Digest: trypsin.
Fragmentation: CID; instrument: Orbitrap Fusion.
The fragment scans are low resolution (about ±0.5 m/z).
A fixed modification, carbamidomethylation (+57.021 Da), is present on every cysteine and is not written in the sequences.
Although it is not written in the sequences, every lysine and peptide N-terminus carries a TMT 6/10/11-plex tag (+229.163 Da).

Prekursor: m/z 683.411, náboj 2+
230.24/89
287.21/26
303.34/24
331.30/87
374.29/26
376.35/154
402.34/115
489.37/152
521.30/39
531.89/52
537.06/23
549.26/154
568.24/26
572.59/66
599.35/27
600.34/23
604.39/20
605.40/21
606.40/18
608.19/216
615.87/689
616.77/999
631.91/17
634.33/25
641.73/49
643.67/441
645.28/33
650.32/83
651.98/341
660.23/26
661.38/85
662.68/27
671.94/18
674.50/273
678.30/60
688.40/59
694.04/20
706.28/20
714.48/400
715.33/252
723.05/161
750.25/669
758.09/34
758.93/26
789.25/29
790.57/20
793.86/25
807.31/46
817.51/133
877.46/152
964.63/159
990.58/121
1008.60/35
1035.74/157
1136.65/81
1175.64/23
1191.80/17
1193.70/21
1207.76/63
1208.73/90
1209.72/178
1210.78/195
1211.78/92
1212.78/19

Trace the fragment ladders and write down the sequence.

A precursor at m/z 683.411 with charge 2+ means a neutral mass of 1364.807 Da.

y ions, from the C-terminus, starting at water plus a proton (19.018):
y1 376.35: +357.33 = K(+229.16)
y2 489.37: +113.02 = L/I
y4 688.40: +199.03 = a gap that fits A + Q (order open)
y5 817.51: +129.11 = E
y6 964.63: +147.12 = F
y7 1035.74: +71.11 = A
Spacing between the final y ion and MH+: 330.07 = T with the terminal +229.16

Take a proton (1.007) as the start and read the b series from the N-terminus:
b1 331.30: +330.29 = T with the terminal +229.16
b2 402.34: +71.04 = A
b3 549.26: +146.92 = F
b4 678.30: +129.04 = E
b6 877.46: +199.16 = a gap that fits A + Q (order open)
b7 990.58: +113.12 = L/I
MH+ minus water minus the last b ion: 357.22 = K(+229.16)

Putting the steps together: TAFE[199.16]LK. This is not a full sequence. I and L are not distinguished.

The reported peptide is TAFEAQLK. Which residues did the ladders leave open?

- AQ: calculated 199.096, observed 199.16
Its calculated mass is 1364.807 Da, and the precursor gives 1364.807.

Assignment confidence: 99%
Labelled peaks:
| m/z | ion |
|---|---|
| 376.35 | y1+ |
| 489.37 | y2+ |
| 688.40 | y4+ |
| 817.51 | y5+ |
| 964.63 | y6+ |
| 1035.74 | y7+ |
| 331.30 | b1+ |
| 402.34 | b2+ |
| 549.26 | b3+ |
| 678.30 | b4+ |
| 877.46 | b6+ |
| 990.58 | b7+ |
| 303.34 | a1+ |
| 374.29 | a2+ |
| 521.30 | a3+ |
| 674.50 | precursor-H2O++ |